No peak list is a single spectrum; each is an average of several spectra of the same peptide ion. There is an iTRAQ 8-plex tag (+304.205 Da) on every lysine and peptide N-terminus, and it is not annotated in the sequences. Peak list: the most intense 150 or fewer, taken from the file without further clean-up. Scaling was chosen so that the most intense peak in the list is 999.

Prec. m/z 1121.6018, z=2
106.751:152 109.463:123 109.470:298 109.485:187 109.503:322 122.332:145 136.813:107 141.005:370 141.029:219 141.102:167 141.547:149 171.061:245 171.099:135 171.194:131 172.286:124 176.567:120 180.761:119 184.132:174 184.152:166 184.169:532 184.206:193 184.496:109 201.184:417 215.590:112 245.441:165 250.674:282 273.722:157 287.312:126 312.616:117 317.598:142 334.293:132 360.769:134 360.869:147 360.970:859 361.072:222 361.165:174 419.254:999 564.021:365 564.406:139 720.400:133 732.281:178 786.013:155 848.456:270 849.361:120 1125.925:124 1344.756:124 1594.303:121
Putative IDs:
1. NPFGQVPAFEDGDLK (90%)
Mods: only the fixed ones
Formula: C88[13C]14H156N24[15N]2O30
Theoretical neutral mass: 2241.1891 Da
Matched intensity: 15%
Backbone bonds with an ion: 4 of 14
Annotation: 419.254 is b_1+, 564.406 is y_2+, 720.400 is b_4+, 848.456 is b_5+

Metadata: Source organism: Arabidopsis thaliana. Fragmentation | HCD.